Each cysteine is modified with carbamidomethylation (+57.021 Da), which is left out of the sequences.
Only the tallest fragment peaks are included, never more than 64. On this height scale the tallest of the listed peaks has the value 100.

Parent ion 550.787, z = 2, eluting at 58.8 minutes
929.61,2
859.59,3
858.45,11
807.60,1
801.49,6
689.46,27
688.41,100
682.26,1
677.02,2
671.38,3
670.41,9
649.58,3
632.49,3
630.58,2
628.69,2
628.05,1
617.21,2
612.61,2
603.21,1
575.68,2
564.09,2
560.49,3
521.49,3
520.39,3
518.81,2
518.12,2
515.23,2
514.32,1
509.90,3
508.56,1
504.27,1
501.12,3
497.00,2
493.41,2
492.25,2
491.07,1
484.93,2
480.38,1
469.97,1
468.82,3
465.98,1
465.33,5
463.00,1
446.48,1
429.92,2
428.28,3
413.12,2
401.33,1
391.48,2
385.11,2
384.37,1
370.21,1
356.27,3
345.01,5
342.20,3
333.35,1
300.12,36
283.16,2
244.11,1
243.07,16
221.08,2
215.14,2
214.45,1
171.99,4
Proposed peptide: K[+43.0058]ALCTAHEK
P(correct): 20%
Runners-up: [+43.0058]-KALCTAHEK [5%]
These differ only in where the modification sits.
Observed mass: 1099.559 Da
Peak assignments for the leading candidate: 688.41: b(6), 300.12: b(5)-H2O^2, 689.46: b(6) M+1, 243.07: b(2), 858.45: y(7), 670.41: b(6)-H2O, 465.33: y(8)^2, 859.59: y(7) M+1, 356.27: b(3), 929.61: y(8), 215.14: a(2)

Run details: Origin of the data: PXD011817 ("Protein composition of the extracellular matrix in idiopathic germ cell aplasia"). Organism of origin: Homo sapiens. Digestion enzyme: trypsin. What were the spectra measured on? LTQ Orbitrap. Fragment m/z values are accurate only to about 0.5.